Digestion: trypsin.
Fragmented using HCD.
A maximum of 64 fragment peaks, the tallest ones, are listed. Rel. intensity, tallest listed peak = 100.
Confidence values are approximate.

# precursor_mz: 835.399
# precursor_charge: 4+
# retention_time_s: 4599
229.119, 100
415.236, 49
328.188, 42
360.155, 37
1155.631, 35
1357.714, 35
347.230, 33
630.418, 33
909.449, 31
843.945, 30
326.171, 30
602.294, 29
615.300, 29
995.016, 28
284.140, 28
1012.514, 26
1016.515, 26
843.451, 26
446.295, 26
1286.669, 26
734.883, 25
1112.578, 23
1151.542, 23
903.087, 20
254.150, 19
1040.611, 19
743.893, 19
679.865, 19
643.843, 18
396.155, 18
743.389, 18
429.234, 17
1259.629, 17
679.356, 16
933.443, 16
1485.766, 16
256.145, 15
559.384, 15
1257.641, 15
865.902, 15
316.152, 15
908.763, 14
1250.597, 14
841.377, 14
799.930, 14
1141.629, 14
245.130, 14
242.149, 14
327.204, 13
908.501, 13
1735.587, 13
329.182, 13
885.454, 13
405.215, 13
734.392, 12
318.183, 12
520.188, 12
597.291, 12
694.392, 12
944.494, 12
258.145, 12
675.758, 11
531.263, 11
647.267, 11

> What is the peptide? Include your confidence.
DLVTDAPFDC(+57.02)SETAMSLQAMDSSHVALVSLK [0.99]

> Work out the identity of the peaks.
b2 (229.119), internal LQ (242.149), internal PF (245.130), internal VTD (316.152), b3 (328.188), internal SLQ (329.182), y3 (347.230), internal PFD (360.155), b4 (429.234), y4 (446.295), internal PFDC(+57.02) (520.188), y5 (559.384), b6-H2O (597.291), b6 (615.300), y6 (630.418), y12^2+ (643.843), y13^2+ (679.356), y14-H2O^2+ (734.392), y14-NH3^2+ (734.883), y14^2+ (743.389), y14^2+ iso1 (743.893), y15^2+ (799.930), y16^2+ (843.451), y16^2+ iso1 (843.945), y25^3+ (908.763), y18^2+ (944.494), y19^2+ (995.016), y10 (1040.611), y11 (1155.631), y12 (1286.669), y13 (1357.714), y14 (1485.766)

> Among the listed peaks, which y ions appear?
y3, y4, y5, y6, y10, y11, y12, y13, y14, y15, y16, y18, y19 and y25.

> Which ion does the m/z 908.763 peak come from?
mz=908.763; ion=y25^3+; description=the last 25 residues (PFDCSETAMSLQAMDSSHVALVSLK), charge 3+